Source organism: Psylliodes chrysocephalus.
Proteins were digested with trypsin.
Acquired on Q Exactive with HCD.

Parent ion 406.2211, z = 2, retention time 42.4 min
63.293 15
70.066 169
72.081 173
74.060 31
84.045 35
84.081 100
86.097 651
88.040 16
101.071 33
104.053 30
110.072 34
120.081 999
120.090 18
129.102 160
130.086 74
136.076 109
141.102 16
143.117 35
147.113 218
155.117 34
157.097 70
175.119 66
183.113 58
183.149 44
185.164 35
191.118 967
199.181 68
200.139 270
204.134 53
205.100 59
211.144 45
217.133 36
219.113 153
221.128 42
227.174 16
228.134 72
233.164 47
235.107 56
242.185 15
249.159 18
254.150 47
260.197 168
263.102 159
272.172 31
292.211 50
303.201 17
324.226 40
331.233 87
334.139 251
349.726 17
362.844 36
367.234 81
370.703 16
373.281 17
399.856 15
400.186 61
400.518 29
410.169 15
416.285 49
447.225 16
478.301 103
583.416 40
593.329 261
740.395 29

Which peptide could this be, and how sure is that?
AFDFALK (confidence 99%)

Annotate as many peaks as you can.
immonium K-NH3 = 84.081 | immonium L/I = 86.097 | immonium D = 88.040 | immonium F = 120.081 | y1-H2O = 129.102 | y1-NH3 = 130.086 | y1 = 147.113 | a2 = 191.118 | b2 = 219.113 | FD-CO internal = 235.107 | y2-H2O = 242.185 | y2 = 260.197 | FD internal = 263.102 | y3 = 331.233 | b3 = 334.139 | y6++ = 370.703 | FDF internal = 410.169 | DFAL internal = 447.225 | y4 = 478.301 | y5 = 593.329 | y6 = 740.395